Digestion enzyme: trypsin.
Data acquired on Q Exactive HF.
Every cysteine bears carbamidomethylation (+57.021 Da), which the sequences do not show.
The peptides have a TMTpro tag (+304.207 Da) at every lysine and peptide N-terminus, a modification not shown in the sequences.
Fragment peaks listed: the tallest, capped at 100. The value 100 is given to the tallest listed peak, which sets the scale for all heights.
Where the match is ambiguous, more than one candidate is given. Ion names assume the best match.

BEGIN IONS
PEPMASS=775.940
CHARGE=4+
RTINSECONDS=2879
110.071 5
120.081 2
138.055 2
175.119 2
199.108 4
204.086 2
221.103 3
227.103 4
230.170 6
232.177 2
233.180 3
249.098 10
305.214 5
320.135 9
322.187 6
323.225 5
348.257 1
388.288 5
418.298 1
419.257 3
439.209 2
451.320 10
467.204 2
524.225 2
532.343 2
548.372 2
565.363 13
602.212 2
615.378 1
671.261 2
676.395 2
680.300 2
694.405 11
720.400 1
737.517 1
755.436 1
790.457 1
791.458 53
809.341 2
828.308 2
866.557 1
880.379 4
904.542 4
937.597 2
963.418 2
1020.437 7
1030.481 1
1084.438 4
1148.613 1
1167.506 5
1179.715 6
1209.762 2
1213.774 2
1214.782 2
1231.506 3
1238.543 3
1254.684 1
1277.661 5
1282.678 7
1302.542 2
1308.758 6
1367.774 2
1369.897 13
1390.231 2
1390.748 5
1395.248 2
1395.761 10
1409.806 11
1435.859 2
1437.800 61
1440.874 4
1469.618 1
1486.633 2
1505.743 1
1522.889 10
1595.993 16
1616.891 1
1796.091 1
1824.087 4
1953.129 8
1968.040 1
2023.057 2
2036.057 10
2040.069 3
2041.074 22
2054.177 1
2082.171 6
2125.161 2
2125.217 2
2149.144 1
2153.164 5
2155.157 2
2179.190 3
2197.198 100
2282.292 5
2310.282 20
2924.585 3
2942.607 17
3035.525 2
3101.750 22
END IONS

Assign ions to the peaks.
* 451.320 = y1
* 565.363 = y2
* 694.405 = y3
* 791.458 = y4
* 904.542 = y5
* 1148.613 = y7
* 1277.661 = y8
* 1505.743 = y10
* 737.517 = b1
* 866.557 = b2
* 937.597 = b3
* 1369.897 = b4
* 1595.993 = b6
* 1824.087 = b8
* 1953.129 = b9
* 2082.171 = b10
* 2197.198 = b11
* 2310.282 = b12
* 676.395 = y3-H2O
* 2179.190 = b11-H2O
* 1796.091 = a8
* 2054.177 = a10
* 2282.292 = a12
* 199.108 = int. PE-CO
* 227.103 = int. PE
* 602.212 = int. PMEED
* 305.214 = intact tag

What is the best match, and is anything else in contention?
{"KEAKPEPMEEDLPENK": 0.99}